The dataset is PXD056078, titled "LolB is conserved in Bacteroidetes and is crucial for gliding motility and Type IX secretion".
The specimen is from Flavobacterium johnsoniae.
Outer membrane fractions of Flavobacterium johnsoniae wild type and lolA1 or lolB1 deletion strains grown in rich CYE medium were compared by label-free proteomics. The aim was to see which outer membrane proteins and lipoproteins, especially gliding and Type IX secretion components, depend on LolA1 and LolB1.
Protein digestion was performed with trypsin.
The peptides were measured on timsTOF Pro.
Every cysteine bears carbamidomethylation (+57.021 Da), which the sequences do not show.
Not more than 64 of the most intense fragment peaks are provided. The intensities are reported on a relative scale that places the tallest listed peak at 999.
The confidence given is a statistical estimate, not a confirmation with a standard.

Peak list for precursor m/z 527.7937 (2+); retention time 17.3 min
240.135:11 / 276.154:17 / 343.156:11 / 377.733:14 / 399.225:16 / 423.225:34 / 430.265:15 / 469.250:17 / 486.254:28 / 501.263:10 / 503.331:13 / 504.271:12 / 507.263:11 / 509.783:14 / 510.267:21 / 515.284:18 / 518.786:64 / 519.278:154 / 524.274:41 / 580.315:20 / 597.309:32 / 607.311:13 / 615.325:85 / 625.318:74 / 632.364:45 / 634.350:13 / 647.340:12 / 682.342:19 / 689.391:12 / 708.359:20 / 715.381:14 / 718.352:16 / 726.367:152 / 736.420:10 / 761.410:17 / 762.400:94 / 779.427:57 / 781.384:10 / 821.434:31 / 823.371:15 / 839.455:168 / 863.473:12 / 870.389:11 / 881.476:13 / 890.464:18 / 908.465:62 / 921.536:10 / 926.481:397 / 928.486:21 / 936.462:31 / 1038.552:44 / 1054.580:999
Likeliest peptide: KSLTTTFEK, almost certain, 99%
Modifications: none
Molecular formula: C47H79N11O16
Calculated monoisotopic mass: 1053.5706 Da
Error: +2.1 ppm
Share of listed intensity explained: 83%
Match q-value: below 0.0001
Neutral mass: 1053.573 Da
Stretches of unproven order: none
Fragment annotation: 276.154 is y2, 423.225 is y3, 430.265 is b4, 518.786 is precursor-H2O++, 519.278 is precursor-NH3++, 524.274 is y4, 607.311 is y5-H2O, 615.325 is b6-NH3, 625.318 is y5, 632.364 is b6, 708.359 is y6-H2O, 726.367 is y6, 761.410 is b7-H2O, 762.400 is b7-NH3, 779.427 is b7, 821.434 is y7-H2O, 839.455 is y7, 890.464 is b8-H2O, 908.465 is b8, 926.481 is y8, 1054.580 is precursor